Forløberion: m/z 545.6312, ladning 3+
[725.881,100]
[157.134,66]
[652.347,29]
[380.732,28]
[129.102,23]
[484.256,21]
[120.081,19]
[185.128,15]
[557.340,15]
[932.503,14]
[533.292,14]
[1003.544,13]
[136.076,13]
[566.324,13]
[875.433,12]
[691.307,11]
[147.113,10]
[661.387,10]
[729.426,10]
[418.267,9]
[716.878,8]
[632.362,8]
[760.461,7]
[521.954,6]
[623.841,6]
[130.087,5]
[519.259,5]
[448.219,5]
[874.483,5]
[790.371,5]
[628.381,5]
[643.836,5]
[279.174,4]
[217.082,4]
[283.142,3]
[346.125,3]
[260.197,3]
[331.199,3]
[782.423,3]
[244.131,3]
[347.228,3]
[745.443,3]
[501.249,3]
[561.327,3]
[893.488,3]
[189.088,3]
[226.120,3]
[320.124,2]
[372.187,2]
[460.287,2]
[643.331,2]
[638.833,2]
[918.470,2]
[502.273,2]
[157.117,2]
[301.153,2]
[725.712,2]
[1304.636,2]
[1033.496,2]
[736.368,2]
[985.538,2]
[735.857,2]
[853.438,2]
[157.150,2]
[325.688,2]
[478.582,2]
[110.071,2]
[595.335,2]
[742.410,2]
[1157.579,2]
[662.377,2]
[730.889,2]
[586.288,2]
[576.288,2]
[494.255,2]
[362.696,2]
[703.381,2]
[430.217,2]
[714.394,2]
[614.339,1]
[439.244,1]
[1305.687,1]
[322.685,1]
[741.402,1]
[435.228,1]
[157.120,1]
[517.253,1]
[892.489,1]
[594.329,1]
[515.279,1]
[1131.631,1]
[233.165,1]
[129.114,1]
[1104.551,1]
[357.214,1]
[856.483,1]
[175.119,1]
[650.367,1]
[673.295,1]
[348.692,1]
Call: AIFGDKAGDVKDASLK, confident, 99%
Elemental formula: C72H119N19O24; Matched intensity: 73%; Cleavages seen: 14 of 15; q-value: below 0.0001
Peak annotations:
y1: 147.113
y2: 260.197
y3: 347.228
y4: 418.267
y5: 533.292
y6: 661.387
y6^2: 331.199
y7: 760.461
y7^2: 380.732
y9: 932.503
y10: 1003.544
y10^2: 502.273
y11: 1131.631
y11^2: 566.324
y12^2: 623.841
y13^2: 652.347
y14^2: 725.881
y14^3: 484.256
y15^2: 782.423
y15^3: 521.954
b2: 185.128
b7: 703.381
b9: 875.433
y1-18: 129.102
y1-17: 130.087
y5-18: 515.279
y6-17^2: 322.685
y10-18: 985.538
y13-18^2: 643.331
y13-17^2: 643.836
y14-18^2: 716.878
b6-18: 614.339
b8-17^2: 372.187
b15-17^2: 736.368
a2: 157.134
internal DK: 244.131
internal GDK: 301.153
internal FGD: 320.124
internal FGDK: 448.219
immonium F: 120.081
Looks chimeric with: HKVTQFYTAPTAIR, charge 3, m/z 544.97; its peaks: y1 175.119, y4 460.287, y5 557.340, y6 628.381, y7 729.426, b6 741.402, y8 892.489

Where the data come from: The study's record names Cellulophaga lytica and Pseudosulfitobacter pseudonitzschiae. Sample conditions: material: cells from agar colonies; medium: RMAR agar (1.2% agar). Proteins were digested with trypsin. Which instrument and fragmentation? Orbitrap Exploris 480 and HCD.